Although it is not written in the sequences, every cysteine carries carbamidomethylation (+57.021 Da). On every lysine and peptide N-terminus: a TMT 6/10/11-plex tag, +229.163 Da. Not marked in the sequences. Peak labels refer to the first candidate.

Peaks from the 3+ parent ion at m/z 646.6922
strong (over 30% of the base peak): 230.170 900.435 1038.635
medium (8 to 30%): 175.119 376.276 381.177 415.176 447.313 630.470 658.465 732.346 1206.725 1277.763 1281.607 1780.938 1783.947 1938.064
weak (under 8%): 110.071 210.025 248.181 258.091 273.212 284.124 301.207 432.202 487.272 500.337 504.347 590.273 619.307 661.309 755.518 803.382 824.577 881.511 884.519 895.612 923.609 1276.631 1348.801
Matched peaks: 175.12 (y(1)), 432.20 (y(3)), 590.27 (y(5)), 661.31 (y(6)), 732.35 (y(7)), 803.38 (y(8)), 900.44 (y(9)), 301.21 (b(1)), 658.47 (b(2)), 755.52 (b(3)), 923.61 (b(5)), 1038.64 (b(6)), 1206.73 (b(8)), 1277.76 (b(9)), 1348.80 (b(10)), 415.18 (y(3)-NH3), 273.21 (a(1)), 630.47 (a(2)), 895.61 (a(5)), 1938.06 (prec), 258.09 (PC internal), 284.12 (PAD internal), 381.18 (PPAD internal), 230.17 (whole tag)
Candidate: AKPPADPAAAASPCR
How sure: 99%
Alternative assignments: none found
Modified residues: only the fixed ones | Precursor mass error: -0.6 ppm | Bonds covered: 11 of 14 | Source protein: Egl nine homolog 1 (EGLN1, Q9GZT9) | Measured neutral mass: 1937.055 Da | Stretches of unproven order: P4-A5, A11-S12, P13-C14

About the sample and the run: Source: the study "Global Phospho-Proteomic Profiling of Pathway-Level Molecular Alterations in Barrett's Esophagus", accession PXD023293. Biological source: Homo sapiens. Recorded for this sample: material: esophageal biopsy; multiplexed: Barrett's esophagus, paired adjacent normal and non-Barrett's control biopsies. Protease: trypsin. Source instrument: Q Exactive HF-X. Fragment peaks have been charge-reduced to 1+ wherever their charge could be determined.